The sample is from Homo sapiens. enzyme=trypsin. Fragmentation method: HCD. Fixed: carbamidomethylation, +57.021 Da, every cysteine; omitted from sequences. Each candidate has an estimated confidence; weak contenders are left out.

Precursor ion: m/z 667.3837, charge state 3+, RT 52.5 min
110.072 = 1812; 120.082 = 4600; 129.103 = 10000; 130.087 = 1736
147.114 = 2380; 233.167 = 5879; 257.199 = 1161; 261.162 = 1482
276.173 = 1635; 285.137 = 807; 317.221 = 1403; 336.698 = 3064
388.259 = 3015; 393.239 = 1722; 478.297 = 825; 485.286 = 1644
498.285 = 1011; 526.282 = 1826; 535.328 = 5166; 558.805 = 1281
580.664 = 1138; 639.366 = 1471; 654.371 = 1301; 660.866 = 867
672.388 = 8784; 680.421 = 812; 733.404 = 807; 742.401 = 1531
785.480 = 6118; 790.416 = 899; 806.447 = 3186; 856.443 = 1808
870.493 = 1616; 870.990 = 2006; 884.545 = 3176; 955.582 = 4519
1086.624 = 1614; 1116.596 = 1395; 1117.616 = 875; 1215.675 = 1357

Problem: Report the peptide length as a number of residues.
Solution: Its length is 17 residues.

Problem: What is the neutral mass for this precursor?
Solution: Taking the proton mass 1.00728 off the m/z and then multiplying by 3 gives 1999.129 Da.

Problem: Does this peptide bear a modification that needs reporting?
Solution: No, none.

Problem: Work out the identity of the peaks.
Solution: 147.114: y1 | 317.221: y3 | 388.259: y4 | 535.328: y5 | 672.388: y6 | 336.698: y6++ | 785.480: y7 | 393.239: y7++ | 884.545: y8 | 955.582: y9 | 478.297: y9++ | 1086.624: y10 | 660.866: y12++ | 742.401: y13++ | 806.447: y14++ | 870.493: y15++ | 580.664: y15+++ | 261.162: b2 | 680.421: b5 | 1116.596: b9 | 558.805: b9++ | 1215.675: b10 | 733.404: b12++ | 129.103: y1-H2O | 130.087: y1-NH3 | 233.167: a2 | 257.199: KK internal | 276.173: FK internal | 285.137: HF internal | 110.072: imm H | 120.082: imm F | 870.990: y15++ isotope

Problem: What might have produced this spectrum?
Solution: LFKKYSFMAVIHFAGLK
Estimated probability: 0.99
Close rivals: n/a